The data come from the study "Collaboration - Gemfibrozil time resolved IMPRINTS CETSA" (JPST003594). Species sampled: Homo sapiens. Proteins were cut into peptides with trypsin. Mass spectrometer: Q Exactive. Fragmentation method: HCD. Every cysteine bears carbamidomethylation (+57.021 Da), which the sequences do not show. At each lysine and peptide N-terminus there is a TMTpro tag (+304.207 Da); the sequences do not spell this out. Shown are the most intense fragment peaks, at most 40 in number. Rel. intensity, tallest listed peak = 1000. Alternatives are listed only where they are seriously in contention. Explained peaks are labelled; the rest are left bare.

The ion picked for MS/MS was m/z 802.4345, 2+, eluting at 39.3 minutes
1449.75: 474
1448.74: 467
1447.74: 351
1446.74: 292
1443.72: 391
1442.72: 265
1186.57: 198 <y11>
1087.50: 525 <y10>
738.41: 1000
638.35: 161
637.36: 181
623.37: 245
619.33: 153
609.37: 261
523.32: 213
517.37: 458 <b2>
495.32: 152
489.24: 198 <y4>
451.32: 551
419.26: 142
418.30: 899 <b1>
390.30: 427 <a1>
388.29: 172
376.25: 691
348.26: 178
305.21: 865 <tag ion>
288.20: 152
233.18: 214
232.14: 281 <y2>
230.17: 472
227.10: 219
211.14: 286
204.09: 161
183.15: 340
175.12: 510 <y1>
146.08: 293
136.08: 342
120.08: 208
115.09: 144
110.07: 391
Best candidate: IVPSSPTEQEGR, probability 0.85
PTMs: only the fixed ones; Formula: C62[13C]7H115N17[15N]2O24; Monoisotopic mass: 1602.8538 Da; Share of listed intensity explained: 31%; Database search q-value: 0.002; Organism: Homo sapiens; Termini: one end was not made by the enzyme; Stretches of unproven order: P3-E8, Q9-E10